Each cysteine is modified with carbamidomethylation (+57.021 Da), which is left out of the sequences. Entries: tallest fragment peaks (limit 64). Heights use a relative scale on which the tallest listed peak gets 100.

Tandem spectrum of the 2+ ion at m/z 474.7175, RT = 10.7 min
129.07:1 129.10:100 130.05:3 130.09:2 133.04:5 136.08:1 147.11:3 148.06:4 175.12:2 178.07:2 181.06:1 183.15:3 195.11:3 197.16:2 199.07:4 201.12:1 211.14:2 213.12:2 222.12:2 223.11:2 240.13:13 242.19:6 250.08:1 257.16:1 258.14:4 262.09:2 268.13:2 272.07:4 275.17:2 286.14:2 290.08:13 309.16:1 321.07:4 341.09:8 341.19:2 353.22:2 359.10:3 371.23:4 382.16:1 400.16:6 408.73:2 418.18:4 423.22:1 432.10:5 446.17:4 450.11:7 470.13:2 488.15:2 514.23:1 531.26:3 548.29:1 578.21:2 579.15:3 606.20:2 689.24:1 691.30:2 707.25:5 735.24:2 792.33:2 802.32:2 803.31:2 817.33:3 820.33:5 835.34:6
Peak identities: 129.10 = y(1)-H2O, 130.09 = y(1)-NH3, 133.04 = immonium C(cam), 147.11 = y(1), 240.13 = y(2)-H2O, 242.19 = b(2), 258.14 = y(2), 353.22 = b(3)-H2O, 371.23 = b(3), 400.16 = y(3)-H2O, 418.18 = y(3), 432.10 = internal CCE[Dehydrated], 450.11 = internal ECC, 514.23 = b(4)-NH3, 531.26 = b(4), 578.21 = y(4), 689.24 = y(5)-H2O, 707.25 = y(5), 802.32 = b(6), 817.33 = y(6)-H2O, 835.34 = y(6)
Top candidate: IKECCE[Dehydrated]K 45%; alternatively LKECCE[Dehydrated]K 45%
Mass alone cannot separate the I and L versions.
Precursor neutral mass: 947.420 Da

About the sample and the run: The sample under study is from Homo sapiens. Conditions of this sample: material: cord blood serum; clinical group: HLA-conferred type 1 diabetes risk; time: birth. Digestion protease: trypsin. MS instrument: Q Exactive HF | fragmentation: HCD.